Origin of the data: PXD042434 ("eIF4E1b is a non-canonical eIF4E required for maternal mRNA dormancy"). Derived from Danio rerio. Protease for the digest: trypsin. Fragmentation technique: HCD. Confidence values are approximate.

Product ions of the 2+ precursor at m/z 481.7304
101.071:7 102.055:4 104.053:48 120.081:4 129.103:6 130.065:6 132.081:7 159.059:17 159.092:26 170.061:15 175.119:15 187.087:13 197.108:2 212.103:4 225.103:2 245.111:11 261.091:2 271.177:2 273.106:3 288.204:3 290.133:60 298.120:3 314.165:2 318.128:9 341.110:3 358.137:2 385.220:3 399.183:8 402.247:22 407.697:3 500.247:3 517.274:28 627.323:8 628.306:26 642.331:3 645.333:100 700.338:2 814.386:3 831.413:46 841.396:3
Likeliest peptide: MWQDNLR
Confidence: 99%
Formula: C41H63N13O12S | Monoisotopic mass: 961.4440 Da | Precursor mass error: +2.3 ppm | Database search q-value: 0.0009 | Protein's organism: Danio rerio | Precursor neutral mass: 961.446 Da | Order taken from the database: none
Marked peaks:
645.333  y5
290.133  a2
104.053  M immonium
831.413  y6
517.274  y4
628.306  y5-NH3
159.092  W immonium
402.247  y3
175.119  y1
318.128  b2
627.323  y5-H2O
101.071  Q immonium
288.204  y2
407.697  y6-NH3++
814.386  y6-NH3
385.220  y3-NH3
500.247  y4-NH3
358.137  internal QDN
271.177  y2-NH3
314.165  y5-H2O++